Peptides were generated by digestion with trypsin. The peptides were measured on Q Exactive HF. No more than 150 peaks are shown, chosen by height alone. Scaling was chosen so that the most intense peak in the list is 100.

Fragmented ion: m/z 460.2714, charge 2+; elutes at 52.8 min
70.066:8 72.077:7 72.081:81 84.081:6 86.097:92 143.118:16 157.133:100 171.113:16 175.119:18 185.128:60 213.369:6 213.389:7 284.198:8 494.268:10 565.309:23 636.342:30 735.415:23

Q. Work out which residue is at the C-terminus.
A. Arginine, i.e. R.

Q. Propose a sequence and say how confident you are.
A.
#1 ALVAAFATR (99%)

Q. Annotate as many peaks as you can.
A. 175.119 [y1]; 494.268 [y4]; 565.309 [y5]; 636.342 [y6]; 735.415 [y7]; 185.128 [b2]; 284.198 [b3]; 157.133 [a2]; 143.118 [internal VA-CO]; 171.113 [internal VA]; 72.081 [imm V]; 86.097 [imm L/I]

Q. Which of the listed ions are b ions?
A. b2 and b3.